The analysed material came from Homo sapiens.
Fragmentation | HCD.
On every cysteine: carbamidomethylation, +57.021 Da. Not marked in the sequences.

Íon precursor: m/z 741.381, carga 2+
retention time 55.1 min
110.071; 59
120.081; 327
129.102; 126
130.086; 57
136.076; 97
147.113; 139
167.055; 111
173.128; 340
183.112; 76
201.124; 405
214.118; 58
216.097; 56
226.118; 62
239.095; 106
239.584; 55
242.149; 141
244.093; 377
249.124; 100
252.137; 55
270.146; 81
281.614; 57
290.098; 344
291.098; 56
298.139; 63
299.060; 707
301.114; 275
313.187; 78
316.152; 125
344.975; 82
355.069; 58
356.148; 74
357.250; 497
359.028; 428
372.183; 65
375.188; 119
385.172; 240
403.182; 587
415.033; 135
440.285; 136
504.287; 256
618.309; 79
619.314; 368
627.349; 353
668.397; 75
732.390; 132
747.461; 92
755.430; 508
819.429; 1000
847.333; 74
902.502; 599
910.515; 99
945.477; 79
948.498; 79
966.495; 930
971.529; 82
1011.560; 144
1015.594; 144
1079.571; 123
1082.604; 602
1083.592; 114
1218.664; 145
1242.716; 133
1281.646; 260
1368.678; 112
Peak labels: 147.113 -> y1 +K | 357.250 -> y3 +PL | 504.287 -> y4 +M[Oxidation] | 619.314 -> y5 +D | 732.390 -> y6 +L | 819.429 -> y7 +S | 966.495 -> y8 +F | 1079.571 -> y9 +L | 1281.646 -> y11 +SD | 1368.678 -> y12 +S | 201.124 -> b2 +IS | 403.182 -> b4 +SD | 129.102 -> y1-H2O | 130.086 -> y1-NH3 | 440.285 -> y4-CH4SO | 668.397 -> y6-CH4SO | 755.430 -> y7-CH4SO | 902.502 -> y8-CH4SO | 948.498 -> y8-H2O | 183.112 -> b2-H2O | 270.146 -> b3-H2O | 385.172 -> b4-H2O | 173.128 -> a2 | 375.188 -> a4 | 290.098 -> int. SSD | 298.139 -> int. SDL-H2O | 316.152 -> int. SDL | 120.081 -> immonium F
Rank 1: ISSDLFSLDM[Oxidation]PLK
Probability: 99%
Could also be: -
PTMs: oxidation on M10
Bond coverage: 10 of 12
Protein: Transmembrane protein 266 (TMEM266, Q2M3C6)
Residues: 356-368
Species: Homo sapiens